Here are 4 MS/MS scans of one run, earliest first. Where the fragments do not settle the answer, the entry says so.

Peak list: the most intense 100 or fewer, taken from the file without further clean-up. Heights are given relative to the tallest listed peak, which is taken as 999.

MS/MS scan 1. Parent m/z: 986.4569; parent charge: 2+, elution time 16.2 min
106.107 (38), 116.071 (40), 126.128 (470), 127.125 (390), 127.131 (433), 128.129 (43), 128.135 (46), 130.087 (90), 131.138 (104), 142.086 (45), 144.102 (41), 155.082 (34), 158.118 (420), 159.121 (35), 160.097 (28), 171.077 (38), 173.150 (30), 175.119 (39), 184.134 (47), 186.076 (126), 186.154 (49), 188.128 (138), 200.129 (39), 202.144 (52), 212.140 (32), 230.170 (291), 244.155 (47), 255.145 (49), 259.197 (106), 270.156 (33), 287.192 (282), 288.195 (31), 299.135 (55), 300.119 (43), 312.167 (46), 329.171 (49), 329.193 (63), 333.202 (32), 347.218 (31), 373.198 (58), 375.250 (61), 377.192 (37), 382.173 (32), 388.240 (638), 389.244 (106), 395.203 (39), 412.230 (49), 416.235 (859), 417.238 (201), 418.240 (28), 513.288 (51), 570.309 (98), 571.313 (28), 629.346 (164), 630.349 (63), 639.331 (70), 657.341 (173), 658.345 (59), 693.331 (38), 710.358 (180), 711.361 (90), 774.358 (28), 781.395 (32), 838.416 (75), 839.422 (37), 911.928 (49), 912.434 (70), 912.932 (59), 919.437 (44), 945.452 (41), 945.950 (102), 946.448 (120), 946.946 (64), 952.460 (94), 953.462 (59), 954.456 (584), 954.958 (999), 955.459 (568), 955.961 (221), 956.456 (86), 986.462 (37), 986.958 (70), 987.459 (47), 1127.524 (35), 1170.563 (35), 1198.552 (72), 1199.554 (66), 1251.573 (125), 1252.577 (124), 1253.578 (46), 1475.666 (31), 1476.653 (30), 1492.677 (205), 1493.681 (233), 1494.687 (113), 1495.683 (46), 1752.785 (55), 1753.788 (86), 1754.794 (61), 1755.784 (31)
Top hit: (tmt)-GEPGSP(ox)GENGAP(ox)GQM(ox)GPR [75%]; else something else [25%]
Fragment matches: 126.128 is tag reporter, 127.125 is tag reporter, 127.131 is tag reporter, 128.129 is tag reporter, 128.135 is tag reporter, 131.138 is tag reporter, 175.119 is y1, 230.170 is whole tag, 255.145 is y2-NH3, 259.197 is a1, 287.192 is b1, 288.195 is b1 M+1, 299.135 is int. P(ox)GQ, 300.119 is int. P(ox)GE, 312.167 is y3-NH3, 329.193 is y3, 388.240 is a2, 389.244 is a2 M+1, 412.230 is y4-CH4SO, 416.235 is b2, 417.238 is b2 M+1, 418.240 is b2 M+2, 513.288 is b3, 570.309 is b4, 571.313 is b4 M+1, 629.346 is a5, 630.349 is a5 M+1, 639.331 is b5-H2O, 657.341 is b5, 658.345 is b5 M+1, 710.358 is y7-CH4SO, 711.361 is y7-CH4SO M+1, 774.358 is y7, 781.395 is y8-CH4SO, 838.416 is y9-CH4SO, 839.422 is y9-CH4SO M+1, 952.460 is y10-CH4SO, 953.462 is y10-CH4SO M+1, 954.456 is precursor-CH4SO(2+), 954.958 is precursor-CH4SO(2+) M+1, 955.459 is precursor-CH4SO(2+) M+2, 955.961 is precursor-CH4SO(2+) M+3, 986.462 is precursor(2+), 986.958 is precursor(2+) M+1, 987.459 is precursor(2+) M+2, 1127.524 is b10, 1170.563 is a11, 1198.552 is b11, 1199.554 is b11 M+1, 1251.573 is y13-CH4SO, 1252.577 is y13-CH4SO M+1, 1253.578 is y13-CH4SO M+2, 1492.677 is y16-CH4SO, 1493.681 is y16-CH4SO M+1, 1494.687 is y16-CH4SO M+2, 1495.683 is y16-CH4SO M+3

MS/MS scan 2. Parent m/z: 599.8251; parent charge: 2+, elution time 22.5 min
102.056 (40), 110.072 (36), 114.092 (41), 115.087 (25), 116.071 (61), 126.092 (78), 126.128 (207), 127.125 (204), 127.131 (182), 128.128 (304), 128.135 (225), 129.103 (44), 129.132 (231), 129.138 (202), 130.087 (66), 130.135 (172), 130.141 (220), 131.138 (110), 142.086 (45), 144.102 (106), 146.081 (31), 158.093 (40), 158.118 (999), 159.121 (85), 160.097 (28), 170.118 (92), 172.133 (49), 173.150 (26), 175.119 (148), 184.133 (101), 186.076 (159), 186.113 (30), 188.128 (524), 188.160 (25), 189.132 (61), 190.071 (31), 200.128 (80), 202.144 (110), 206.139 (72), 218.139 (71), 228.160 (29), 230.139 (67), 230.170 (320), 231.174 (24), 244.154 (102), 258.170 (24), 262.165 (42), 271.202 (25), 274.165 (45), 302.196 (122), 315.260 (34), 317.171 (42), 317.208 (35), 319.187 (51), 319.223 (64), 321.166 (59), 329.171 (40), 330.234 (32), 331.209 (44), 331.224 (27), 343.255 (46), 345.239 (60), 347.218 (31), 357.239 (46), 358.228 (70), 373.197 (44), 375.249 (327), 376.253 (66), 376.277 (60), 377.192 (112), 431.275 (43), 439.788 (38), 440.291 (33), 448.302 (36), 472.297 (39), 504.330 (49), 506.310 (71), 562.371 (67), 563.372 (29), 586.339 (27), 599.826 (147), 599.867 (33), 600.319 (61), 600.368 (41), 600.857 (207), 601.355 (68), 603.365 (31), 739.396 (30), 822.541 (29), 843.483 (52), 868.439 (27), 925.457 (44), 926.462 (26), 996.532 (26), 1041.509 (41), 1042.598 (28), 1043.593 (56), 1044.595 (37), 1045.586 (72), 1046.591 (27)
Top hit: (tmt)-IENH(ox)EGVR [40%]; else something else [60%]
Fragment matches: 102.056 is imm. E, 110.072 is imm. H, 126.128 is tag reporter, 127.125 is tag reporter, 127.131 is tag reporter, 128.128 is tag reporter, 128.135 is tag reporter, 129.132 is tag reporter, 129.138 is tag reporter, 130.135 is tag reporter, 130.141 is tag reporter, 131.138 is tag reporter, 158.093 is y1-NH3, 175.119 is y1, 230.170 is whole tag, 231.174 is whole tag M+1, 315.260 is a1, 331.209 is y3, 343.255 is b1, 472.297 is b2, 586.339 is b3, 599.826 is precursor(2+), 739.396 is b4, 868.439 is b5, 925.457 is b6, 926.462 is b6 M+1

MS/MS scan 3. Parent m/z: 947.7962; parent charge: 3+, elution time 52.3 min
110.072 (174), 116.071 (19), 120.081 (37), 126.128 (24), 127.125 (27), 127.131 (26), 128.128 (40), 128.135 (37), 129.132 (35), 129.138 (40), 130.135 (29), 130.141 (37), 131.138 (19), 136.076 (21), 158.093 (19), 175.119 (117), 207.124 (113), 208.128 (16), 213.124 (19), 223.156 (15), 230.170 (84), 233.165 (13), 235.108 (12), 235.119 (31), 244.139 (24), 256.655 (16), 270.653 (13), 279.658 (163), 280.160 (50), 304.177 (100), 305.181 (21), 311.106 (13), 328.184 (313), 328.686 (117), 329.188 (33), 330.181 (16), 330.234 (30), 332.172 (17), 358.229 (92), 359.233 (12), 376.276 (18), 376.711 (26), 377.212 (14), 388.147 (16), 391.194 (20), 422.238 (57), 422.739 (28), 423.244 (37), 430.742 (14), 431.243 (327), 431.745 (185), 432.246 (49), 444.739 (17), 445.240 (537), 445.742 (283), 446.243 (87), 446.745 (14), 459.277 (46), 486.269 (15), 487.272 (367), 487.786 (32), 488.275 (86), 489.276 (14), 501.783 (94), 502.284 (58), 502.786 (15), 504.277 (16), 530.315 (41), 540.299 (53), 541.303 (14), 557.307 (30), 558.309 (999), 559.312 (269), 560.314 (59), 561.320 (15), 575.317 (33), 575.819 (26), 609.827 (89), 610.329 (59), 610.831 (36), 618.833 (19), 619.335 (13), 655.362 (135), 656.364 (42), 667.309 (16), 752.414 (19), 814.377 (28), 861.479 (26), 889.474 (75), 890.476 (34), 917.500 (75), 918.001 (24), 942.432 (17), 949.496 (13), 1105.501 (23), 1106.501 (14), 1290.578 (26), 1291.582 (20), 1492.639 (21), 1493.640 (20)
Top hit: (tmt)-QEAPPHIFSISDNAYQFM(diox)LTDR [90%]
Calculated mass: 2840.3642 Da
Fragment matches: 110.072 is imm. H, 120.081 is imm. F, 126.128 is tag reporter, 127.125 is tag reporter, 127.131 is tag reporter, 128.128 is tag reporter, 128.135 is tag reporter, 129.132 is tag reporter, 129.138 is tag reporter, 130.135 is tag reporter, 130.141 is tag reporter, 131.138 is tag reporter, 136.076 is imm. Y, 158.093 is y1-NH3, 175.119 is y1, 207.124 is int. PH-CO, 208.128 is int. PH-CO M+1, 230.170 is whole tag, 235.108 is int. FS, 235.119 is int. PH, 311.106 is int. FM(diox), 330.234 is a1, 332.172 is int. PPH, 358.229 is b1, 359.233 is b1 M+1, 388.147 is int. SDNA, 391.194 is y3, 445.240 is b6(2+), 445.742 is b6(2+) M+1, 446.243 is b6(2+) M+2, 446.745 is b6(2+) M+3, 459.277 is a2, 486.269 is y4-H2O, 487.272 is b2, 488.275 is b2 M+1, 489.276 is b2 M+2, 501.783 is b7(2+), 502.284 is b7(2+) M+1, 502.786 is b7(2+) M+2, 504.277 is y4, 530.315 is a3, 540.299 is b3-H2O, 541.303 is b3-H2O M+1, 558.309 is b3, 559.312 is b3 M+1, 560.314 is b3 M+2, 561.320 is b3 M+3, 575.317 is b8(2+), 575.819 is b8(2+) M+1, 609.827 is b9-H2O(2+), 610.329 is b9-H2O(2+) M+1, 610.831 is b9-H2O(2+) M+2, 618.833 is b9(2+), 619.335 is b9(2+) M+1, 655.362 is b4, 656.364 is b4 M+1, 667.309 is y5, 752.414 is b5, 814.377 is y6, 861.479 is a6, 889.474 is b6, 890.476 is b6 M+1, 942.432 is y7, 1105.501 is y8, 1106.501 is y8 M+1, 1290.578 is y10, 1291.582 is y10 M+1, 1492.639 is y12, 1493.640 is y12 M+1

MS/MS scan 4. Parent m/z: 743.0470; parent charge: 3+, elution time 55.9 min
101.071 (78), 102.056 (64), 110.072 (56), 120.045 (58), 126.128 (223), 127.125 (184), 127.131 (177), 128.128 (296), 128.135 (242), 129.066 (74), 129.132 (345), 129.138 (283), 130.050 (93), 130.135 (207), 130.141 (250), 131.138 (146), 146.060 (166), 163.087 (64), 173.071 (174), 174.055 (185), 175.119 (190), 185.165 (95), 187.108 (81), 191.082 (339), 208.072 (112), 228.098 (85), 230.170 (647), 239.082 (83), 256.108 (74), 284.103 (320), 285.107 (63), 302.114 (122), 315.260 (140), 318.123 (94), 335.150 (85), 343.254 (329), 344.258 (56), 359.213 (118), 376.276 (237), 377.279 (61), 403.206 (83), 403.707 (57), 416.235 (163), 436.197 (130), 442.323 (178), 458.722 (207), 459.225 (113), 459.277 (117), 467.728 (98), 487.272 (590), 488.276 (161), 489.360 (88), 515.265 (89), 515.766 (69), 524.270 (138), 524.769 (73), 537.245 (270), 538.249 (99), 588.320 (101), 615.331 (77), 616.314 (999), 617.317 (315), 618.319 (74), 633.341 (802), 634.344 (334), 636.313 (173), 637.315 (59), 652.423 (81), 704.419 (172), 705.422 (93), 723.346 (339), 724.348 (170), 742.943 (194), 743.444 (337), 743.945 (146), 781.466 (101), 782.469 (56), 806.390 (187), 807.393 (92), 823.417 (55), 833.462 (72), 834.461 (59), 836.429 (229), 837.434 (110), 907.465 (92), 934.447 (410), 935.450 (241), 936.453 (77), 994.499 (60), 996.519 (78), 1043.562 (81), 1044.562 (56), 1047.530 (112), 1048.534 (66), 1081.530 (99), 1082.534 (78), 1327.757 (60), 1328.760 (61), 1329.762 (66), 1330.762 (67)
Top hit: (tmt)-EGAEW(kyn)QLVSSAISVTTC(cam)R [90%]
Calculated mass: 2226.1153 Da
Fragment matches: 101.071 is imm. Q, 102.056 is imm. E, 126.128 is tag reporter, 127.125 is tag reporter, 127.131 is tag reporter, 128.128 is tag reporter, 128.135 is tag reporter, 129.132 is tag reporter, 129.138 is tag reporter, 130.135 is tag reporter, 130.141 is tag reporter, 131.138 is tag reporter, 175.119 is y1, 230.170 is whole tag, 318.123 is y2-NH3, 335.150 is y2, 359.213 is b1, 416.235 is b2, 436.197 is y3, 459.277 is a3, 487.272 is b3, 488.276 is b3 M+1, 537.245 is y4, 538.249 is y4 M+1, 588.320 is a4, 616.314 is b4, 617.317 is b4 M+1, 618.319 is b4 M+2, 636.313 is y5, 637.315 is y5 M+1, 723.346 is y6, 724.348 is y6 M+1, 806.390 is b5, 807.393 is b5 M+1, 836.429 is y7, 837.434 is y7 M+1, 907.465 is y8, 934.447 is b6, 935.450 is b6 M+1, 936.453 is b6 M+2, 994.499 is y9, 1047.530 is b7, 1048.534 is b7 M+1, 1081.530 is y10, 1082.534 is y10 M+1

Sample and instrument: The sample comes from Mus musculus. The sample: strain: C57BL/6 background; material: tibialis anterior muscle; health: mixed: healthy and Duchenne muscular dystrophy models; multiplexed genotypes: wild type, mdx, mdx52 (3 mice each); fraction: IEF fraction 45. Protein cleavage by trypsin. Recorded with HCD fragmentation (instrument: Q Exactive).